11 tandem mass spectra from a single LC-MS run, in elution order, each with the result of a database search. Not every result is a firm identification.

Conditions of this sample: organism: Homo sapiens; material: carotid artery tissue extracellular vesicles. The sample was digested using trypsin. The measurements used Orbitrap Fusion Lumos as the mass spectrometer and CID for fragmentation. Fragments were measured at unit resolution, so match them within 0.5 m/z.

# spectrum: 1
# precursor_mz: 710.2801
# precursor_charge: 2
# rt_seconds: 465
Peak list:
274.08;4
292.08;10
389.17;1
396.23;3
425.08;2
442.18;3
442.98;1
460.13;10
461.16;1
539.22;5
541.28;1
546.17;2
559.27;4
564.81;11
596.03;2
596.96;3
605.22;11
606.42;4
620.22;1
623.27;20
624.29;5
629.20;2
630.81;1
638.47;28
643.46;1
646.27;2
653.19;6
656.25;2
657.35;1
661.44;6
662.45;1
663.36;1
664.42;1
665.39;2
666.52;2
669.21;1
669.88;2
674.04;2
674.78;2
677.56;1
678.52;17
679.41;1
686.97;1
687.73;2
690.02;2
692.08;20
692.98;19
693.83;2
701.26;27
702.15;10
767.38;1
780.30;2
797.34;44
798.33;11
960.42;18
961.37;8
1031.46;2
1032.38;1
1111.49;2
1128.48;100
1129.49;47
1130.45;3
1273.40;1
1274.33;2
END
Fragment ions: 539.22 [y4] | 653.19 [y5] | 797.34 [y7] | 960.42 [y8] | 1031.46 [y9] | 1128.48 [y10] | 564.81 [y10++] | 638.47 [y11++] | 292.08 [b3] | 460.13 [b5] | 623.27 [b6] | 1111.49 [y10-NH3] | 274.08 [b3-H2O] | 442.18 [b5-H2O] | 605.22 [b6-H2O] | 701.26 [precursor-H2O++] | 461.16 [b5 isotope] | 606.42 [b6-H2O isotope] | 624.29 [b6 isotope] | 798.33 [y7 isotope] | 961.37 [y8 isotope] | 1032.38 [y9 isotope] | 1129.49 [y10 isotope]
Rank 1: GSM(ox)PAYSGNNM(diox)DK
Conf.: 90%
Precursor mass error: +1.0 ppm | Taxon: Homo sapiens | Precursor neutral mass: 1418.546 Da

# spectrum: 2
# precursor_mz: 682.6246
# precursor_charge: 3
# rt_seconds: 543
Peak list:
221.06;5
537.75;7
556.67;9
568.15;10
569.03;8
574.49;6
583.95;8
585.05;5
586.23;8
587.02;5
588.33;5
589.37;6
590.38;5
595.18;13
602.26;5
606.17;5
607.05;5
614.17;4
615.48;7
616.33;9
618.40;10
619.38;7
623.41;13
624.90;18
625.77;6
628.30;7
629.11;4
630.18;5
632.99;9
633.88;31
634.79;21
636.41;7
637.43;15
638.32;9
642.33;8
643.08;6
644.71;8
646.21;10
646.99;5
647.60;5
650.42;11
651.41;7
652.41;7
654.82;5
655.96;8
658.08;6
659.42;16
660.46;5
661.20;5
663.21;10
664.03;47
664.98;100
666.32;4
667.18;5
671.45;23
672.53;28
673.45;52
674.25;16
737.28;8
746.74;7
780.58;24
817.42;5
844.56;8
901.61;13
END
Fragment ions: 618.40 [y5] | 817.42 [y7] | 623.41 [y10++] | 737.28 [y12++] | 780.58 [y13++] | 844.56 [y14++] | 901.61 [y15++] | 671.45 [y11-H2O++]
Rank 1: DENQSINHQM(diox)AQEDAQR
Conf.: 85%
Could also be: something unlisted (prob. 15%)
Precursor mass error: +0.7 ppm | Taxon: Homo sapiens | Precursor neutral mass: 2044.852 Da

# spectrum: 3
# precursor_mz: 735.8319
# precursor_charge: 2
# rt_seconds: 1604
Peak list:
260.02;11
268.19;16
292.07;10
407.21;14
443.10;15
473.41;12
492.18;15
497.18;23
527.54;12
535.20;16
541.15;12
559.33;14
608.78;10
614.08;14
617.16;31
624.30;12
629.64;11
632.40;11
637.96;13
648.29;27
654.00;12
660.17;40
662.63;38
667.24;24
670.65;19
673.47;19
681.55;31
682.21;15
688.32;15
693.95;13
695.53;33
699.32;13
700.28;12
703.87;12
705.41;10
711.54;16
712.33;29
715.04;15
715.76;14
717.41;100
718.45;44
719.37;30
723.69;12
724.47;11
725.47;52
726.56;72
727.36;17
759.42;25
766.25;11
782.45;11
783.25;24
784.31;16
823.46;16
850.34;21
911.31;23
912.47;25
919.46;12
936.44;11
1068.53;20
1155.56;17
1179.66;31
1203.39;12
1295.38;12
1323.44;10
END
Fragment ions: 624.30 [y5] | 695.53 [y6] | 823.46 [y7] | 936.44 [y8] | 1179.66 [y10] | 292.07 [b2] | 407.21 [b3] | 535.20 [b4] | 648.29 [b5] | 759.42 [b6-NH3] | 726.56 [precursor-H2O++]
Rank 1: M(diox)QDQLQAQDFSK
Conf.: 90%
Precursor mass error: +2.4 ppm | Taxon: Homo sapiens | Precursor neutral mass: 1469.649 Da

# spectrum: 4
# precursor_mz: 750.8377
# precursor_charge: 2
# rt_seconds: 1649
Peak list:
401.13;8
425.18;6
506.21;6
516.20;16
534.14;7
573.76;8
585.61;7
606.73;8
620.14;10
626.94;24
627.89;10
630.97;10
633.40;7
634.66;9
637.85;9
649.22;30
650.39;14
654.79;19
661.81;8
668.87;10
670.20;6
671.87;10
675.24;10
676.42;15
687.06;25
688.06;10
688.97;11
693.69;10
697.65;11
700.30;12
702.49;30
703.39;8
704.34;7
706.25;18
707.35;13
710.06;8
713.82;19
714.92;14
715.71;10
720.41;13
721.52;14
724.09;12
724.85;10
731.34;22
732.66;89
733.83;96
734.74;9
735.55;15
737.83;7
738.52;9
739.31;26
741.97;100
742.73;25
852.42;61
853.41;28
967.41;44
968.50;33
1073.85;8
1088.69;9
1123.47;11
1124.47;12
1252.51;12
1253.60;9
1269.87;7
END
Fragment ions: 425.18 [y3] | 852.42 [y7] | 967.41 [y8] | 1123.47 [y10] | 1252.51 [y11] | 700.30 [y12++] | 534.14 [b5] | 649.22 [b6] | 516.20 [b5-H2O] | 506.21 [a5] | 741.97 [precursor-H2O++] | 650.39 [b6 isotope] | 853.41 [y7 isotope] | 968.50 [y8 isotope] | 1253.60 [y11 isotope]
Rank 1: TFEGVDPQTTSM(diox)R
Conf.: 85%
Could also be: something unlisted (prob. 15%)
Precursor mass error: +3.1 ppm | Taxon: Homo sapiens | Precursor neutral mass: 1499.661 Da

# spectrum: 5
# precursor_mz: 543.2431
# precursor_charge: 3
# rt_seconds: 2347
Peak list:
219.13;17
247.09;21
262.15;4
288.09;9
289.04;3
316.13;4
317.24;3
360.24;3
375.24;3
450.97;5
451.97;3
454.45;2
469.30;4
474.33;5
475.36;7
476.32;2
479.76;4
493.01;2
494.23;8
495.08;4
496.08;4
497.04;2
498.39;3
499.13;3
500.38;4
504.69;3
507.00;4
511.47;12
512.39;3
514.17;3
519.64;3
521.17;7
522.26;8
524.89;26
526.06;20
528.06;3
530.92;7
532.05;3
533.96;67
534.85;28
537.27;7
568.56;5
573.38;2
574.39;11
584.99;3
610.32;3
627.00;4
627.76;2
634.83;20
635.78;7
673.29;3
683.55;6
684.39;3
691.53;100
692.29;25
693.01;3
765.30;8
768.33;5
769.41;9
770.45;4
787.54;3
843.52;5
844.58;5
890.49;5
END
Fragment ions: 375.24 [y3] | 522.26 [y4] | 634.83 [y10++] | 691.53 [y11++] | 247.09 [b2] | 360.24 [b3] | 219.13 [a2]
Rank 1: VFITDDFH(ox)DM(ox)MPK
Conf.: 45%
Could also be: something unlisted (prob. 55%)
Precursor neutral mass: 1626.707 Da

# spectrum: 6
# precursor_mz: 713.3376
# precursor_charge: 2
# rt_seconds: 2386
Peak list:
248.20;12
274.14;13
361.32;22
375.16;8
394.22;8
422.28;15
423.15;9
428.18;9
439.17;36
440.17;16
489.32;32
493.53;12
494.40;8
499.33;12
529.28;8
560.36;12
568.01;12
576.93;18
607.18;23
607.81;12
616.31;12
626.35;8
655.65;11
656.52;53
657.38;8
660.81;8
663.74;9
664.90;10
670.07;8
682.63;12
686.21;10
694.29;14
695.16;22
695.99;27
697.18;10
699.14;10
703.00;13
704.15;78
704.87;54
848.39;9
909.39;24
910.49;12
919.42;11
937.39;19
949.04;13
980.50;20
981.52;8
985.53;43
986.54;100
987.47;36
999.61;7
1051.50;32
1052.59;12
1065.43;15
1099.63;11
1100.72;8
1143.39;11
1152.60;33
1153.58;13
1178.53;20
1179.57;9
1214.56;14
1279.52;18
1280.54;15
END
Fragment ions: 248.20 [y2] | 361.32 [y3] | 489.32 [y4] | 560.36 [y5] | 909.39 [y8] | 980.50 [y9] | 1051.50 [y10] | 1152.60 [y11] | 576.93 [y11++] | 670.07 [y12++] | 274.14 [b2] | 375.16 [b3] | 937.39 [b9] | 1065.43 [b10] | 1178.53 [b11] | 1279.52 [b12] | 660.81 [y12-H2O++] | 428.18 [b4-H2O] | 499.33 [b5-H2O] | 848.39 [b8-H2O] | 919.42 [b9-H2O] | 704.15 [precursor-H2O++] | 910.49 [y8 isotope] | 981.52 [y9 isotope] | 1052.59 [y10 isotope] | 1153.58 [y11 isotope] | 1179.57 [b11 isotope] | 1280.54 [b12 isotope]
Rank 1: SWTAADM(diox)AAQITK
Conf.: 90%
Precursor mass error: +0.0 ppm | Precursor neutral mass: 1424.661 Da

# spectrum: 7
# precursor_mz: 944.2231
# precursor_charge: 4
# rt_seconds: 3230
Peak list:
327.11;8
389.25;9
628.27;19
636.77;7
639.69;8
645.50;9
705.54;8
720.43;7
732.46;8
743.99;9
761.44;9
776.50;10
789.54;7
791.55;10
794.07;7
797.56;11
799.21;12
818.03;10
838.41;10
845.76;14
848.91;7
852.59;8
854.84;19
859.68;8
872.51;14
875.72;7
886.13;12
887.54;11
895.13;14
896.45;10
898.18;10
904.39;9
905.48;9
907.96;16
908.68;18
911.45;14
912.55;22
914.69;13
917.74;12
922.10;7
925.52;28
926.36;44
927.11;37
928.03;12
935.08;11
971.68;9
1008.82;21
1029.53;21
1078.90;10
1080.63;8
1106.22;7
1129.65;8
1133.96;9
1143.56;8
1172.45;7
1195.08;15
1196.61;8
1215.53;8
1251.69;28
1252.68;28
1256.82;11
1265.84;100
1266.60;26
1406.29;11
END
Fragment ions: none made
Rank 1: not identified
Precursor neutral mass: 3772.863 Da

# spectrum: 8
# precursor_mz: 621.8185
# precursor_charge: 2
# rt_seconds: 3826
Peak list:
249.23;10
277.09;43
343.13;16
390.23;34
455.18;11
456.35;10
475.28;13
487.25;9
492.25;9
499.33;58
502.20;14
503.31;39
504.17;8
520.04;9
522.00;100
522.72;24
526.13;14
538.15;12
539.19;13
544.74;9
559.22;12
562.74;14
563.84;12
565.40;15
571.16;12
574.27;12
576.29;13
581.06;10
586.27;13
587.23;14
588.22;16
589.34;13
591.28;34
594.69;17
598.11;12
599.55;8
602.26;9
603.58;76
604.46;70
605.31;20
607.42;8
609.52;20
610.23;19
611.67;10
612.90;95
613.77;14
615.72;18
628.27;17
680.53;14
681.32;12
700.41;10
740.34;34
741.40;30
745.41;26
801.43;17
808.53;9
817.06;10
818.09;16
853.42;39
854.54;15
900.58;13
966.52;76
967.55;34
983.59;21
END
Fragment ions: 740.34 [y6] | 853.42 [y7] | 966.52 [y8] | 565.40 [y9++] | 277.09 [b2] | 390.23 [b3] | 503.31 [b4] | 475.28 [a4] | 612.90 [precursor-H2O++] | 504.17 [b4 isotope] | 854.54 [y7 isotope] | 967.55 [y8 isotope]
Rank 1: IM(diox)LLDEFTTK
Conf.: 40%
Could also be: something unlisted (prob. 60%)
Precursor neutral mass: 1241.622 Da

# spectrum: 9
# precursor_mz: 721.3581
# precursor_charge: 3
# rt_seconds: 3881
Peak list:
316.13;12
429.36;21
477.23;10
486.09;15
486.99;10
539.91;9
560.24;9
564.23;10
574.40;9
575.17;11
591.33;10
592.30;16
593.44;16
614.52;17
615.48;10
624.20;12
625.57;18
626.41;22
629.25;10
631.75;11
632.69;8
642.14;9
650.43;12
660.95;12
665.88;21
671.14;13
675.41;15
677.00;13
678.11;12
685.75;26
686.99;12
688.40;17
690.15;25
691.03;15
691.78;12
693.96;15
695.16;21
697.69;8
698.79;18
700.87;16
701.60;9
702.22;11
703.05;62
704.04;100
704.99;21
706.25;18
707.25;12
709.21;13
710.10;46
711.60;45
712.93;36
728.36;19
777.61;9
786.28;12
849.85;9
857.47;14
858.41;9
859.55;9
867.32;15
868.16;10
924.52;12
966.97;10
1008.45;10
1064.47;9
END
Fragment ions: 614.52 [y6] | 728.36 [y8] | 857.47 [y9] | 316.13 [b2] | 592.30 [b4] | 1008.45 [b18++] | 574.40 [b4-H2O] | 486.09 [y10++ or y5] | 867.32 [y16++ or b15++] | 858.41 [y9 isotope]
Rank 1: W(ox)LLYPM(ox)QVELEGGQGPGQK
Conf.: 30%
Could also be: W(ox)LLYP(ox)MQVELEGGQGPGQK (prob. 5%); something unlisted (prob. 65%)
Positional isomers that this scan does not fully resolve.
Precursor neutral mass: 2161.052 Da

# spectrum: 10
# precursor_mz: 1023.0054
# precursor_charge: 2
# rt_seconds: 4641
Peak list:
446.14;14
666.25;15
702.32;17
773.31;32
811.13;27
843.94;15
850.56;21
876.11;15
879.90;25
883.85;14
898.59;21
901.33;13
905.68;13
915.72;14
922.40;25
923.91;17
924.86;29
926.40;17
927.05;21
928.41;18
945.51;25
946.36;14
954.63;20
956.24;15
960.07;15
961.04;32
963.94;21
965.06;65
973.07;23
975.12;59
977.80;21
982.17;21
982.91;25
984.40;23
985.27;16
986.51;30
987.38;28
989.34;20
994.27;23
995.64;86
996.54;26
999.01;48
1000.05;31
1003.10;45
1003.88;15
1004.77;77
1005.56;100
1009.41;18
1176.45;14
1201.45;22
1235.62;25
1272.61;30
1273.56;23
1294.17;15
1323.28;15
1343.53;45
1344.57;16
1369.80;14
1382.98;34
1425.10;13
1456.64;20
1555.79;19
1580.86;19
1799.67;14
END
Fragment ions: 446.14 [y4] | 666.25 [y6] | 1201.45 [y11] | 1272.61 [y12] | 1343.53 [y13] | 1456.64 [y14] | 1555.79 [y15] | 702.32 [b7] | 773.31 [b8] | 1235.62 [b12] | 1799.67 [b18] | 1273.56 [y12 isotope] | 1344.57 [y13 isotope]
Rank 1: FEGGVVIAADM(diox)LGSYGSLAR
Conf.: 40%
Could also be: something unlisted (prob. 60%)
Precursor neutral mass: 2043.996 Da

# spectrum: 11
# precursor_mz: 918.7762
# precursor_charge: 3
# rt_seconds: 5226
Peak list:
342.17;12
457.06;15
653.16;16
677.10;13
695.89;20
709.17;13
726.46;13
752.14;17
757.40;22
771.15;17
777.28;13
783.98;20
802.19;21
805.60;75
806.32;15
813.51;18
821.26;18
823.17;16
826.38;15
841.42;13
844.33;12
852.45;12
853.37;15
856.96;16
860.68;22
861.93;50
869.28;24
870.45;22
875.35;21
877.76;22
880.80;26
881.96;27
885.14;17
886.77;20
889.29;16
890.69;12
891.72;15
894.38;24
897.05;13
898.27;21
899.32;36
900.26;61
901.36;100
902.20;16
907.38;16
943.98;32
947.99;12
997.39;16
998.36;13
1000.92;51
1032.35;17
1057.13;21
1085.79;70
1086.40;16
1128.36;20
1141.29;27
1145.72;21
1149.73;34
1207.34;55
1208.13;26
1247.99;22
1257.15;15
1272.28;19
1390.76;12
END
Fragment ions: 841.42 [y7] | 898.27 [y8] | 997.39 [y9] | 777.28 [y13++] | 805.60 [y14++] | 861.93 [y15++] | 943.98 [y16++] | 1057.13 [y18++] | 1085.79 [y19++] | 1149.73 [y20++] | 1207.34 [y21++] | 342.17 [b3] | 457.06 [b4] | 869.28 [b8] | 1032.35 [b9] | 1000.92 [b18++] | 1128.36 [b10-NH3] | 806.32 [b14-H2O++]
Rank 1: DPEDQGNLYIGYTM(diox)QVGSFILHPK
Conf.: 35%
Could also be: something unlisted (prob. 65%)
Precursor neutral mass: 2753.307 Da